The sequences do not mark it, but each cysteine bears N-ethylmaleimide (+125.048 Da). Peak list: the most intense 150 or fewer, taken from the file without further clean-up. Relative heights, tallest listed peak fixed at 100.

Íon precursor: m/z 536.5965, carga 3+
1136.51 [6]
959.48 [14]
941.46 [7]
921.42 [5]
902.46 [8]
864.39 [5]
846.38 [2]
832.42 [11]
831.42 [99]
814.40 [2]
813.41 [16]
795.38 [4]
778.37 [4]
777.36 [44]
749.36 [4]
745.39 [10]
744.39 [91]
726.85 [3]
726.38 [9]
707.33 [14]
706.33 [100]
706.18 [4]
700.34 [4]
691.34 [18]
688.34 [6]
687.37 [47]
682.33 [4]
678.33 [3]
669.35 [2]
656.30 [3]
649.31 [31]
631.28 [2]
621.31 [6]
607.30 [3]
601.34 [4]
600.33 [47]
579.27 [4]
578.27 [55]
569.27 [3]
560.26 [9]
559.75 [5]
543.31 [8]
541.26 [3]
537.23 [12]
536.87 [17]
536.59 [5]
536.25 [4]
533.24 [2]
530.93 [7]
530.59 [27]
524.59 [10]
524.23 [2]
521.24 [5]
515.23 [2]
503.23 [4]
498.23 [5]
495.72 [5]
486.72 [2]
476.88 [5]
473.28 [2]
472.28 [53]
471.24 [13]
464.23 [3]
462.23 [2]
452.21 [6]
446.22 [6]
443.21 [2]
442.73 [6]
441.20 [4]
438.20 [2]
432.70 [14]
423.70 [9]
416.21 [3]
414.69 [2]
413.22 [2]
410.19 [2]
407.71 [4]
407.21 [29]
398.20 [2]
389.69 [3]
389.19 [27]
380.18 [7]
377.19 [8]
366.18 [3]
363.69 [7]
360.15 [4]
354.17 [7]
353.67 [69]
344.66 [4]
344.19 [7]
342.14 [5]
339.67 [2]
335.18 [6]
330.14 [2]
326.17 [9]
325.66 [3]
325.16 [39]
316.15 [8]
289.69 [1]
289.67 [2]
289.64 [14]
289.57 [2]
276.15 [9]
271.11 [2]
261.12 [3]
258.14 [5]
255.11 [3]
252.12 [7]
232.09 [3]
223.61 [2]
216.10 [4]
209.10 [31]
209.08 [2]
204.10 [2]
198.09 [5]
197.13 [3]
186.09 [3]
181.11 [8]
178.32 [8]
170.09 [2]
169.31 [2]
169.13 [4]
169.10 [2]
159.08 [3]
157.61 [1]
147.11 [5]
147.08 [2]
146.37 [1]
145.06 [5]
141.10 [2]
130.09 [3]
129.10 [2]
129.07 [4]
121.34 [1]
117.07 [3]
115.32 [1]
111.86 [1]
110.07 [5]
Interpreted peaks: 147.11 = y1 +K; 276.15 = y2 +E; 472.28 = y4 +PV; 543.31 = y5 +A; 600.33 = y6 +G; 687.37 = y7 +S; 344.19 = y7 2+; 744.39 = y8 +G; 831.42 = y9 +S; 416.21 = y9 2+; 902.46 = y10 +A; 959.48 = y11 +G; 700.34 = y17 2+; 209.10 = b2 +HA; 377.19 = b4 +PA; 464.23 = b5 +S; 521.24 = b6 +G; 261.12 = b6 2+; 578.27 = b7 +G; 289.64 = b7 2+; 649.31 = b8 +A; 325.16 = b8 2+; 706.33 = b9 +G; 353.67 = b9 2+; 777.36 = b10 +A; 389.19 = b10 2+; 864.39 = b11 +S; 432.70 = b11 2+; 921.42 = b12 +G; 533.24 = b14 2+ +SG; 1136.51 = b15 +A; 129.10 = y1-H2O; 130.09 = y1-NH3; 258.14 = y2-H2O; 669.35 = y7-H2O; 335.18 = y7-H2O 2+; 726.38 = y8-H2O; 363.69 = y8-H2O 2+; 813.41 = y9-H2O; 814.40 = y9-NH3; 407.21 = y9-H2O 2+; 442.73 = y10-H2O 2+; 941.46 = y11-H2O; 471.24 = y11-H2O 2+; 691.34 = y17-H2O 2+; 726.85 = y18-H2O 2+; 446.22 = b5-H2O; 223.61 = b5-H2O 2+; 503.23 = b6-H2O; 252.12 = b6-H2O 2+; 560.26 = b7-H2O; 316.15 = b8-H2O 2+; 344.66 = b9-H2O 2+; 380.18 = b10-H2O 2+; 846.38 = b11-H2O; 423.70 = b11-H2O 2+; 452.21 = b12-H2O 2+; 495.72 = b13-H2O 2+; 524.23 = b14-H2O 2+; 559.75 = b15-H2O 2+; 181.11 = a2; 621.31 = a8; 678.33 = a9; 749.36 = a10; 530.59 = p-H2O 3+; 117.07 = internal SG-CO; 129.07 = internal GA; 141.10 = internal AP-CO; 145.06 = internal SG; 159.08 = internal AS; 169.10 = internal AP; 169.13 = internal PV-CO; 186.09 = internal GGA; 197.13 = internal PV; 198.09 = internal ASG-H2O; 216.10 = internal ASG; 232.09 = internal SGS; 326.17 = internal PVE; 441.20 = internal PASGGA; 110.07 = immonium H; 325.66 = b8 2+ isotope; 354.17 = b9 2+ isotope; 389.69 = b10 2+ isotope; 407.71 = y9-H2O 2+ isotope; 473.28 = y4 isotope; 530.93 = p-H2O 3+ isotope; 579.27 = b7 isotope; 601.34 = y6 isotope; 707.33 = b9 isotope; 745.39 = y8 isotope; 778.37 = b10 isotope; 832.42 = y9 isotope
Top hit: HAPASGGAGASGSGAPVEK [99%]
Chemical formula: C66H106N22O25
Precursor error: -1.4 ppm
Intensity explained: 89%
Observed mass: 1606.768 Da
Order not fixed by the main ion series: H1-A2, P3-A4, P16-V17

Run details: Organisms in this study: Yarrowia lipolytica and Rhodotorula toruloides. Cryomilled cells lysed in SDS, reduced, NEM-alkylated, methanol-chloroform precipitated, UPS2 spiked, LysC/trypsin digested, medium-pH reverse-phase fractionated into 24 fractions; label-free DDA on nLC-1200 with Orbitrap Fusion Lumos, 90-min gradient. The sample: strain: IFO0880; material: cells; method: label-free data-dependent acquisition, Orbitrap Fusion Lumos. The digestion used trypsin. The data were collected using HCD fragmentation.